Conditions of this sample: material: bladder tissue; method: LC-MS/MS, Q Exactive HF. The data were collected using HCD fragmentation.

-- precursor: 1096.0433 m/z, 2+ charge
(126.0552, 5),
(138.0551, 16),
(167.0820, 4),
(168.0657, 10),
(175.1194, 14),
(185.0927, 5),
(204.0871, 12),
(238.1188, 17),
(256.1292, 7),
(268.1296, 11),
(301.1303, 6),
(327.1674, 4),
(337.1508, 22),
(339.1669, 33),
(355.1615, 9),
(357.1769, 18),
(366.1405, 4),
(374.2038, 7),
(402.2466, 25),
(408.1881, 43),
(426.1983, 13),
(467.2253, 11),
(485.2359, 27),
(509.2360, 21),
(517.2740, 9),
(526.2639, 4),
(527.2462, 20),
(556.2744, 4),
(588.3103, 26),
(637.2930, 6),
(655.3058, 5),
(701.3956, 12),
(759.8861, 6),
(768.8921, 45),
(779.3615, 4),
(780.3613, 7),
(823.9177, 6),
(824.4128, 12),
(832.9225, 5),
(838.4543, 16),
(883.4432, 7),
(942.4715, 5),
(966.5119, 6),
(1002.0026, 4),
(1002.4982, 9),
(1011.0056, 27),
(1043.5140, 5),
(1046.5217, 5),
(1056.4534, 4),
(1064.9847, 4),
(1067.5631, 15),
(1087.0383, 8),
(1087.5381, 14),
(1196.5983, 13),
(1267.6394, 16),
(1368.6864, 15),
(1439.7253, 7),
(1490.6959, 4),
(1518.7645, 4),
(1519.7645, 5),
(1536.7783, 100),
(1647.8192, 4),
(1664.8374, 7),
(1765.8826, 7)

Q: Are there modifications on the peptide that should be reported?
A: Yep: acetylation on the N-terminus.

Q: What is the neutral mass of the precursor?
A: In daltons, 2190.072, from (m/z − 1.00728) × 2.

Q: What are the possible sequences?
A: (+42.01)-GAPSATQPATAETQHIADQVR (prob. 99%)

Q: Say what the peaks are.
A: 167.0820 int. PS-H2O; 175.1194 y(1)+; 185.0927 int. PS; 238.1188 int. APS-H2O; 256.1292 int. APS; 268.1296 b(3)+; 327.1674 a(4)+; 337.1508 b(4)-H2O+; 355.1615 b(4)+; 357.1769 int. PSAT; 402.2466 y(3)+; 408.1881 b(5)-H2O+; 426.1983 b(5)+; 485.2359 int. PSATQ; 509.2360 b(6)-H2O+; 517.2740 y(4)+; 527.2462 b(6)+; 588.3103 y(5)+; 637.2930 b(7)-H2O+; 655.3058 b(7)+; 701.3956 y(6)+; 759.8861 y(14)-H2O++; 768.8921 y(14)++; 823.9177 y(15)-H2O++; 824.4128 y(15)-NH3++; 832.9225 y(15)++; 838.4543 y(7)+; 883.4432 y(16)++; 966.5119 y(8)+; 1002.0026 y(19)-H2O++; 1002.4982 y(19)-NH3++; 1011.0056 y(19)++; 1046.5217 y(20)++; 1067.5631 y(9)+; 1087.0383 precursor-H2O++; 1087.5381 precursor-NH3++; 1196.5983 y(10)+; 1267.6394 y(11)+; 1368.6864 y(12)+; 1439.7253 y(13)+; 1490.6959 b(15)+; 1518.7645 y(14)-H2O+; 1519.7645 y(14)-NH3+; 1536.7783 y(14)+; 1647.8192 y(15)-NH3+; 1664.8374 y(15)+; 1765.8826 y(16)+